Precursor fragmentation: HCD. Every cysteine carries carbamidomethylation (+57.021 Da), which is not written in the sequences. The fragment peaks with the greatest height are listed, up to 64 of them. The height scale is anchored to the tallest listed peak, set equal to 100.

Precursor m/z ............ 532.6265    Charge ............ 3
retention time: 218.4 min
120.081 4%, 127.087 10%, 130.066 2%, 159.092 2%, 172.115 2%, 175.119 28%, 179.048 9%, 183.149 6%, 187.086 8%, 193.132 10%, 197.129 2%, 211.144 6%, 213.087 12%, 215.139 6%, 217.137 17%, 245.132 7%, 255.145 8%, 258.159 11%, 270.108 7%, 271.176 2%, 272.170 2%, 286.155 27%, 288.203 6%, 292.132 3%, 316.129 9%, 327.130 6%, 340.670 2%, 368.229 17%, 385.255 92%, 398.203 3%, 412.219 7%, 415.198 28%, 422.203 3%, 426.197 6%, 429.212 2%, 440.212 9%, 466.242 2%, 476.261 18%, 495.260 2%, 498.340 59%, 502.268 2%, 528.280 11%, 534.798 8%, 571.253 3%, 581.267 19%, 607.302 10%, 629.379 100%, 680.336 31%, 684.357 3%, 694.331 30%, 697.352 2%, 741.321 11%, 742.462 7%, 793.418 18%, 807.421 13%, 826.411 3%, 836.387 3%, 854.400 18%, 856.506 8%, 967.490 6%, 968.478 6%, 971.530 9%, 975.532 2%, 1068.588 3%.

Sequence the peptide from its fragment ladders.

The precursor has m/z 532.6265 and charge 3+, which gives a neutral mass of 1594.858 Da.

y series | from C-terminus | start H2O + H+ (19.018):
y1 175.119: +156.101 = R
y2 288.203: +113.084 = L/I
y3 385.255: +97.052 = P
y4 498.340: +113.085 = L/I
y5 629.379: +131.039 = M
y6 742.462: +113.083 = L/I
y? 856.506: +114.044 = a mass that would fit N, or G + G
y? 971.530: +115.024 = D
y? 1068.588: +97.058 = P
From the final y ion to the full peptide (MH+): 527.28 = an unassigned stretch

For the b series, read from the N-terminus and start from a proton (1.007):
b2 286.155: +285.148 = perhaps E + R, or V + W (order unknown)
b3 415.198: +129.043 = E
b4 528.280: +113.082 = L/I
b? 854.400: +326.120 = a mass that would fit Y + Y
b? 967.490: +113.090 = L/I

From these steps alone: (285.148 Da)ELPD(114.044 Da)LMLPLR. Mass does not tell L from I, so L stands for either.

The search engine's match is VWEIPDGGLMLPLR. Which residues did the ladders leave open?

VW accounts for the 285.148 gap (calc. 285.148).
GG accounts for the 114.044 gap (calc. 114.043).
Total: 1594.854 Da calculated, 1594.858 Da from the precursor.

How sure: high, 99%
Ions assigned:
175.119,y1+ +R
288.203,y2+ +L
385.255,y3+ +P
193.132,y3++
498.340,y4+ +L
629.379,y5+ +M
742.462,y6+ +L
856.506,y8+ +GG
971.530,y9+ +D
1068.588,y10+ +P
534.798,y10++
286.155,b2+ +VW
415.198,b3+ +E
528.280,b4+ +I
854.400,b8+
967.490,b9+ +L
271.176,y2-NH3+
368.229,y3-NH3+
836.387,b8-H2O+
258.159,a2+
826.411,a8+
183.149,IP-CO internal
211.144,IP internal
213.087,PD internal
217.137,LM-CO internal
245.132,LM internal
270.108,PDG internal
316.129,WE internal
327.130,PDGG internal
429.212,WEI internal
440.212,PDGGL internal
571.253,PDGGLM internal
159.092,immonium W